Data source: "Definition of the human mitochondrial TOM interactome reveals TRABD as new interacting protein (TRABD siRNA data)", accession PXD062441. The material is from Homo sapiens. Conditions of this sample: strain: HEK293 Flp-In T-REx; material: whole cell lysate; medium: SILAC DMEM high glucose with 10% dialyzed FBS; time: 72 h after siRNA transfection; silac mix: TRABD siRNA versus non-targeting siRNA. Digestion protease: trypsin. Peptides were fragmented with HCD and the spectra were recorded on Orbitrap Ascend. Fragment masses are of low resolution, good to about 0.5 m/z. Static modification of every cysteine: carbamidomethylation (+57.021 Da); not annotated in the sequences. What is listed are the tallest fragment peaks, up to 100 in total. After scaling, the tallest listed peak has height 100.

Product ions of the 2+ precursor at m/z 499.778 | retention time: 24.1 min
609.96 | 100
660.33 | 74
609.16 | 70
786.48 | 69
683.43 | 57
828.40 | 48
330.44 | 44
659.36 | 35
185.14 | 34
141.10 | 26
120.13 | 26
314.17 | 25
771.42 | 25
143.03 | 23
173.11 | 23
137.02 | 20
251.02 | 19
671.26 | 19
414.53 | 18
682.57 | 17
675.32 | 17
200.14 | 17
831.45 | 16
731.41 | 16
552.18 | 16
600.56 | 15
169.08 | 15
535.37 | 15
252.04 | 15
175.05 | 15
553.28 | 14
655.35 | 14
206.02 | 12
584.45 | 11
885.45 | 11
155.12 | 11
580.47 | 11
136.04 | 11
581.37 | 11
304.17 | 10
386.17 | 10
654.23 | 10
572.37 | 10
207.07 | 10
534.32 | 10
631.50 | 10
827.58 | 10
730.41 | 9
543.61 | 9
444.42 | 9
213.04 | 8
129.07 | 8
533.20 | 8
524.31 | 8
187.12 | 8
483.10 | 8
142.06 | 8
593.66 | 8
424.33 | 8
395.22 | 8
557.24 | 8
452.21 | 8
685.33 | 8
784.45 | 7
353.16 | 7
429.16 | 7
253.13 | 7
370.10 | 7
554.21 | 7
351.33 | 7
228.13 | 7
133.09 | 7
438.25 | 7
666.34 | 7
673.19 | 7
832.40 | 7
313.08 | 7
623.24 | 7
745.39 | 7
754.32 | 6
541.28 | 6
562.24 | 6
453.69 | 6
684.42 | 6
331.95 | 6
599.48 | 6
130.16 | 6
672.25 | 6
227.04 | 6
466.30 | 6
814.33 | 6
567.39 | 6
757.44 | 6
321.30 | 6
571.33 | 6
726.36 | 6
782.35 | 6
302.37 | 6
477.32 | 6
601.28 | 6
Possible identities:
#1 LVSDTIGQR[+10.0083] (highly likely)
Cleavages seen: 7 of 8
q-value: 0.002
Protein: Microtubule-actin cross-linking factor 1, isoforms 6/7 (MACF1, O94854)
Protein positions: 1781-1789
Protein's organism: Homo sapiens
Observed mass: 997.541 Da
Interpreted peaks: 185.14 = y(1) or a(2), 213.04 = b(2), 313.08 = y(2), 353.16 = y(3)-17, 370.10 = y(3), 466.30 = y(4)-17, 483.10 = y(4), 567.39 = y(5)-17, 584.45 = y(5), 786.48 = y(7), 814.33 = b(8), 885.45 = y(8)